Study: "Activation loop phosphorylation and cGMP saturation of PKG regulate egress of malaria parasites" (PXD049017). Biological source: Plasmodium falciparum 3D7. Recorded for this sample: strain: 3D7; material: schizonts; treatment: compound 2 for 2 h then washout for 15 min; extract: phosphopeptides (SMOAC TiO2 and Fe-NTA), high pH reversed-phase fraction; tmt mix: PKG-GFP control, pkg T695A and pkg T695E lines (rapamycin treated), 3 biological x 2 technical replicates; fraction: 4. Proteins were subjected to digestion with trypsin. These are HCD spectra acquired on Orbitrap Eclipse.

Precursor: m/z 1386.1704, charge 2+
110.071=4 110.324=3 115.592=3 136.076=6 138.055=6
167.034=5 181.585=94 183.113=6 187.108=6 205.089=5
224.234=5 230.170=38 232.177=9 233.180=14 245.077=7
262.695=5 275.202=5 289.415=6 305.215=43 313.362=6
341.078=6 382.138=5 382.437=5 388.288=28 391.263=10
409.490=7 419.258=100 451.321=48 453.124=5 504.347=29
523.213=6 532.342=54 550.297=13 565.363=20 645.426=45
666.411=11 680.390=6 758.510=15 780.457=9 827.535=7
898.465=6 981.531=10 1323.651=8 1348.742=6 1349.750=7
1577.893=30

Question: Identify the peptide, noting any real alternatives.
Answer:
1. [TMTpro]-NILLS[Phospho]S[Phospho]NEINNNSNNTNK[TMTpro] [0.95]

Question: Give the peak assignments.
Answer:
ion	m/z
cleaved tag	305.215
a1	391.263
b1	419.258
y1	451.321
a2	504.347
b2	532.342
y2	565.363
b3	645.426
y3	666.411
b4	758.510
y4	780.457
b5-98	827.535
y6	981.531
y9	1323.651

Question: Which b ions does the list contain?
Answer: b1, b2, b3 and b4.